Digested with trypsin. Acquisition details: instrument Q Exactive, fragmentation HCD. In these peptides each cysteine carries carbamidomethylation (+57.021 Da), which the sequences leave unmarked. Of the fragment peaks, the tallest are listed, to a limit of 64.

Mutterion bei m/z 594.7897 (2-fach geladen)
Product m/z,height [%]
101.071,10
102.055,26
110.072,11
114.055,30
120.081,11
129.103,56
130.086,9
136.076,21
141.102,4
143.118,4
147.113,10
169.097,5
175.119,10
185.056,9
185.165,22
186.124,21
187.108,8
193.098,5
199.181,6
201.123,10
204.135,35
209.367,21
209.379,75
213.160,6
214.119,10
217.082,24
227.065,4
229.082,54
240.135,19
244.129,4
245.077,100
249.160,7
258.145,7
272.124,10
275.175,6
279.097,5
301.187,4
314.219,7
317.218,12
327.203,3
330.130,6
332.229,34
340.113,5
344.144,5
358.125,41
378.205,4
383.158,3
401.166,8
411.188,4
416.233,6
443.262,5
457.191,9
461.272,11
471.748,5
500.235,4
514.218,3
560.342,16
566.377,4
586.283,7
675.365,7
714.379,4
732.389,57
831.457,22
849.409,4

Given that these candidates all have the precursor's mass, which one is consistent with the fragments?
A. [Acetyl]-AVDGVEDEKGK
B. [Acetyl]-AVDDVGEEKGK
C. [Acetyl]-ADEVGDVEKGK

[Acetyl]-ADEVGDVEKGK (C). b and y ions matched in the spectrum: 5 for A, 5 for B and 14 for C.

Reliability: 0.99
Assignments:
mz,ion
102.055,Imm-E
114.055,b1
129.103,y1-H2O
130.086,y1-NH3
147.113,y1
186.124,y2-H2O
187.108,y2-NH3
204.135,y2
229.082,b2
272.124,int(VGD)
314.219,y3-H2O
330.130,a3
332.229,y3
340.113,b3-H2O
344.144,int(DEV)
358.125,b3
401.166,int(DEVG)
416.233,y8++
443.262,y4-H2O
457.191,b4
461.272,y4
471.748,y9-H2O++
514.218,b5
560.342,y5
586.283,precursor-NH3++
675.365,y6
714.379,y7-H2O
732.389,y7
831.457,y8